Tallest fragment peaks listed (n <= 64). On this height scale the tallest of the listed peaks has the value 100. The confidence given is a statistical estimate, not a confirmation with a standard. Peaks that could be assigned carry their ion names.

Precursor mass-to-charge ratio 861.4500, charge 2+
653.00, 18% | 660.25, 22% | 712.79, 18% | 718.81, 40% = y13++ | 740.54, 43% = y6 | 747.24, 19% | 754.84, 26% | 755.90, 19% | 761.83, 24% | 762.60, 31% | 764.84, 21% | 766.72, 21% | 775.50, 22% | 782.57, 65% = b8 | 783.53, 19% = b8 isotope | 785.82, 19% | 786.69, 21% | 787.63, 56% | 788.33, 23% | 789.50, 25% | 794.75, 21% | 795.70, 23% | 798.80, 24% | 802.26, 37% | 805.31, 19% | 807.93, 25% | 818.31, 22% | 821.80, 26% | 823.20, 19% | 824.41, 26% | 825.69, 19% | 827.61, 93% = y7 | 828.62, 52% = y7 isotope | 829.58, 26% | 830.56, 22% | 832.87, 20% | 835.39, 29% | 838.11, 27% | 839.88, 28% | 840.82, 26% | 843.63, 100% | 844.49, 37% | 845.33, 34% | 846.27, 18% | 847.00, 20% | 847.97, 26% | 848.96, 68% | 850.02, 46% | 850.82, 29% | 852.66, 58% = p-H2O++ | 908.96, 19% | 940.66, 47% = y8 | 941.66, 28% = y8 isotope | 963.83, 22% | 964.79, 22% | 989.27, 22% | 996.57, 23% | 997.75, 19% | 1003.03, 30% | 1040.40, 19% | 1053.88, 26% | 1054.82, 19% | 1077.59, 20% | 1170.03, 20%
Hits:
1. TANPTALLLSSAM(ox)M(ox)LR [90%]
Modifications: oxidation on M13 and oxidation on M14
Error: +0.2 ppm
Bonds covered: 4 of 15
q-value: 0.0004
Order not shown by the fragments: T1-N3, P4-L8, S11-R16

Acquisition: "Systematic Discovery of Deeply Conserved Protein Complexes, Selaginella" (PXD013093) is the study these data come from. The sample under study is from Selaginella moellendorffii. Experimental condition: run type: fraction series; material: green tissue; extract: native protein extract, size exclusion chromatography; fraction: SEC fraction 06. Digestion: trypsin. The data come from Orbitrap Fusion Lumos. Fragment masses are of low resolution, good to about 0.5 m/z.